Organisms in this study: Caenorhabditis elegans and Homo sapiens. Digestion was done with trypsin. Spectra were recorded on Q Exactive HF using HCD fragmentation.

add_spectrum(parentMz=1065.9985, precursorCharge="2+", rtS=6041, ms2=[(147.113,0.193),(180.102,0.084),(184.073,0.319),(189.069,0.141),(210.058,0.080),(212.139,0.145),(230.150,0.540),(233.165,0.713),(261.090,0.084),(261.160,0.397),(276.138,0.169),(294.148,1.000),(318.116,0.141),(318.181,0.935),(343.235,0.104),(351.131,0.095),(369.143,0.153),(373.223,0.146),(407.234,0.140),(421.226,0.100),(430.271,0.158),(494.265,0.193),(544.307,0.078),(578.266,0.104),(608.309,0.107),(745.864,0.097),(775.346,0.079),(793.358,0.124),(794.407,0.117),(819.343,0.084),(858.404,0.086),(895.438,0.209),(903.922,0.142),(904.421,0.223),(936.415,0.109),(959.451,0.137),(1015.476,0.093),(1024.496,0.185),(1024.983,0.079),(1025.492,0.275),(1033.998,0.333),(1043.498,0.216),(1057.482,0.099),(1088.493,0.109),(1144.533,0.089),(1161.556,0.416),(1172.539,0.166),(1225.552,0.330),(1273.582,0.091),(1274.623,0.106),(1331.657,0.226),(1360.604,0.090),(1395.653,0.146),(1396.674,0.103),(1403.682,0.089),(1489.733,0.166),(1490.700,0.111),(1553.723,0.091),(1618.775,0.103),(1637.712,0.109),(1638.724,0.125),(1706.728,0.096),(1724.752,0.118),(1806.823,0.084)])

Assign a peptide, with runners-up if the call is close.
1. FLGMESAGIHETSYNSIM[+15.9949]K	0.99

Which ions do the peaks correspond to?
mz,ion
147.113,y1
294.148,y2
407.234,y3
494.265,y4
608.309,y5
858.404,y7
959.451,y8
1088.493,y9
1225.552,y10
1395.653,y12
1553.723,y14
261.160,b2
318.181,b3
578.266,b5
793.358,b8
1043.498,b10
1172.539,b11
1273.582,b12
1360.604,b13
1637.712,b15
1724.752,b16
230.150,y2-CH4SO
276.138,y2-H2O
343.235,y3-CH4SO
544.307,y5-CH4SO
794.407,y7-CH4SO
1024.496,y9-CH4SO
1161.556,y10-CH4SO
1331.657,y12-CH4SO
1489.733,y14-CH4SO
1618.775,y15-CH4SO
1806.823,y17-CH4SO
775.346,b8-H2O
1025.492,b10-H2O
1706.728,b16-H2O
233.165,a2
1033.998,p-CH4SO²⁺
1057.482,p-NH3²⁺
189.069,int(GM)
261.090,int(ME)
1638.724,b15+i

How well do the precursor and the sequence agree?
Expected m/z 1065.9954; deviation +2.9 ppm.

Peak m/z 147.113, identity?
m/z 147.113 is due to y1, that is, the last residue (K), charge 1+.

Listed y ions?
y1, y2, y3, y4, y5, y7, y8, y9, y10, y12 and y14.